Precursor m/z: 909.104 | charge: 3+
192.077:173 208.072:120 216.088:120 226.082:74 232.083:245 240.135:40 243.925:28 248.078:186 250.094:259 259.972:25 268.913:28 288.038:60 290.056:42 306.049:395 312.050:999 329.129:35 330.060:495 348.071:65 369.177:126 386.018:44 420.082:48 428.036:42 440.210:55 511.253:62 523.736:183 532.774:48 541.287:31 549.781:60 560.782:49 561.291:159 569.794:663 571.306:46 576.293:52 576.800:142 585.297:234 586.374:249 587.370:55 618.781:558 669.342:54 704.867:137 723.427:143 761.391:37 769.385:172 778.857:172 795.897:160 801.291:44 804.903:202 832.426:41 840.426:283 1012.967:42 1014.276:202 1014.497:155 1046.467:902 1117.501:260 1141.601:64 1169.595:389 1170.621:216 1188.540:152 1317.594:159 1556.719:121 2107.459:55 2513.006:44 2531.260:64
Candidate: KAERAPEAASSAPAAEAAPASDDGEEVK, probability 90%
Mods: none | Monoisotopic mass: 2724.2838 Da | Matched intensity: 39% | Backbone bonds with an ion: 8 of 27 | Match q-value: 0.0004 | Source protein: DUF4167 domain-containing protein (CCNA_00920, A0A0H3C6N5) | Observed mass: 2724.290 Da
Fragment assignments: {"int(APA)": 240.135, "int(APEA)": 369.177, "int(PAAEAA)": 511.253, "y10²⁺": 523.736, "b11²⁺": 549.781, "y5": 561.291, "b12-H2O²⁺": 576.293, "b12²⁺": 585.297, "b14²⁺": 669.342, "b15²⁺": 704.867, "b16²⁺": 769.385, "y16²⁺": 778.857, "b17-H2O²⁺": 795.897, "b17²⁺": 804.903, "b18²⁺": 840.426, "y10": 1046.467, "y11": 1117.501, "a12": 1141.601, "b12": 1169.595, "y12": 1188.540, "y13": 1317.594, "y16": 1556.719}

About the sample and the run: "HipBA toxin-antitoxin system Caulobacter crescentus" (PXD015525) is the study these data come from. The analysed material came from Caulobacter vibrioides NA1000. Experimental condition: strain: NA1000; material: cells; genotype: wild type; time: exponential phase; medium: PYE; extract: SCX fraction, IMAC phosphopeptide enrichment. Protein digestion was performed with trypsin. Fragmentation: HCD; instrument: Q Exactive.